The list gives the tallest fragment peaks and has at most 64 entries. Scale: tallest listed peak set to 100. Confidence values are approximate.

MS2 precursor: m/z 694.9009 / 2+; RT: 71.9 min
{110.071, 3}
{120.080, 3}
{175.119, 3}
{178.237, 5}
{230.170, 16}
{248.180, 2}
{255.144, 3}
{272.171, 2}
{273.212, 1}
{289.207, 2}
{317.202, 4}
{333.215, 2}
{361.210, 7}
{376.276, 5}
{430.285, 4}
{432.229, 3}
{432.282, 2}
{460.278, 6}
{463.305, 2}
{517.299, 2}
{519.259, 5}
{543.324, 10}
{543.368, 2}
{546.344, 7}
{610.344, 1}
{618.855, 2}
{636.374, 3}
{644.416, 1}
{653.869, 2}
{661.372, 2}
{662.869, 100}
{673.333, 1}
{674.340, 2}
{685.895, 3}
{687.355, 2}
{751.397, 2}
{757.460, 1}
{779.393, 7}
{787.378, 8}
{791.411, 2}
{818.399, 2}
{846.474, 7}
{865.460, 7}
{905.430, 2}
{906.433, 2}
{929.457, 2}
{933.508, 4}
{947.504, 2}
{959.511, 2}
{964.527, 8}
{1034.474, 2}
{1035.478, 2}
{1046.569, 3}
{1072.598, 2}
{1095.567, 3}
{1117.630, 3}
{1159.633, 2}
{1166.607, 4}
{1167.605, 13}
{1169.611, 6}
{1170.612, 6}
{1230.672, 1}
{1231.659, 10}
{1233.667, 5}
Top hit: (tmt)-SIITSDSLAPR
How sure: confident
Close rivals: none
Modified residues: a TMT 6/10/11-plex tag on the N-terminus; Calculated monoisotopic mass: 1387.7874 Da; Error: -0.1 ppm; Bond coverage: 8 of 10; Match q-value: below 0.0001; Protein: medium-chain acyl-CoA ligase (ACSM3, A0ABI7Z5K8); Order taken from the database: S5-D6, L8-A9
Fragment annotation: y1 (175.119), y2 (272.171), y5 (543.324), y9 (959.511), y10 (1072.598), b1 (317.202), b2 (430.285), b3 (543.368), b4 (644.416), b6 (846.474), b7 (933.508), b9 (1117.630), y2-NH3 (255.144), a1 (289.207), precursor-H2O++ (685.895), intact tag (230.170)
Apparently also in the isolation window: (tmt)-MVGFDM(ox)SK(tmt)/2 at m/z 694.87, with y1 (376.276), b2 (460.278), y2 (463.305), b3 (517.299), y3 (610.344), b5 (779.393), y6 (929.457)

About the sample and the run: Origin (species): Felis catus. Proteolysis was carried out with trypsin. Instrument: Orbitrap Fusion Lumos.